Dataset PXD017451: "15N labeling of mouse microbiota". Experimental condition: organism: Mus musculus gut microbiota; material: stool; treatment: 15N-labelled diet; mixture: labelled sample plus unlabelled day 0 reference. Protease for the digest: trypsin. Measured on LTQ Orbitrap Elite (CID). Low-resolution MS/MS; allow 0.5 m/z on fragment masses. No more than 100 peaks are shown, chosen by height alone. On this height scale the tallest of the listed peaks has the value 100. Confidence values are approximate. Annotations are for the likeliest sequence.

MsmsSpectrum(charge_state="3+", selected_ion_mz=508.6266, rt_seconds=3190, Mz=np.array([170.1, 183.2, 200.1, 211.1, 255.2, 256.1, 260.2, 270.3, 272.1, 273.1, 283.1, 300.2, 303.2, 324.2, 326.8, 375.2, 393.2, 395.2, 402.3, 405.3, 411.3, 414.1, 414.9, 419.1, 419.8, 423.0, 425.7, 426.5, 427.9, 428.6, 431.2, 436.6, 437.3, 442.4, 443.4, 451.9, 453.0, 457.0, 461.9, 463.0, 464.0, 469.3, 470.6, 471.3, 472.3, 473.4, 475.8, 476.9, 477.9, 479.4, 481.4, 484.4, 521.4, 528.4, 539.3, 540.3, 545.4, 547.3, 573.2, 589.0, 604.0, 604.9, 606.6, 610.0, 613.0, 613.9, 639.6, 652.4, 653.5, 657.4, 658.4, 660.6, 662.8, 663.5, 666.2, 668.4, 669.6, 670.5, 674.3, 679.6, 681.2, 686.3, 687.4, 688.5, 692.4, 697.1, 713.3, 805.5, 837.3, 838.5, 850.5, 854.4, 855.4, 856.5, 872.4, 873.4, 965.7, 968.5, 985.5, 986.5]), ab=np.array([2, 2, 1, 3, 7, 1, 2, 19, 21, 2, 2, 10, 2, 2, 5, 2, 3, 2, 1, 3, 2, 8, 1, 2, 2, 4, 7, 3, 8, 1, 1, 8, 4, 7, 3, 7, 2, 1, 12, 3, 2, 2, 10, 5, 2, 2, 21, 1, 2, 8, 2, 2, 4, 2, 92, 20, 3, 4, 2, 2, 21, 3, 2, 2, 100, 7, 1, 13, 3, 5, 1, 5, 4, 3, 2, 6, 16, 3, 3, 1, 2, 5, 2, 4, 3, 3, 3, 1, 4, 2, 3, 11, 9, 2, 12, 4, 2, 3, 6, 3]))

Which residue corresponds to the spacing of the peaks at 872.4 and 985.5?
A difference of 113.1 is observed; it matches leucine or isoleucine (L/I), residue mass 113.1.

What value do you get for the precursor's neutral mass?
M = (m/z − 1.00728) × 3 = 1522.858 Da.

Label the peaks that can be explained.
270.3 = y5^2, 272.1 = a2, 300.2 = b2, 326.8 = y6^2, 425.7 = y8^2, 427.9 = b7-H2O^2, 436.6 = b7^2, 442.4 = y4, 443.4 = y4 M+1, 539.3 = y5, 540.3 = y5 M+1, 547.3 = y10^2, 604.0 = y11-H2O^2, 613.0 = y11^2, 652.4 = y6, 653.5 = y6 M+1, 669.6 = y12^2, 674.3 = b5, 850.5 = y8, 854.4 = b7-H2O, 872.4 = b7, 873.4 = b7 M+1, 985.5 = b8, 986.5 = b8 M+1

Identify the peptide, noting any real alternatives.
  WIMKDPTIPPVVK: 99%

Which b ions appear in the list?
b2, b5, b7 and b8.

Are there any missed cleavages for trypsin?
1 (after K4).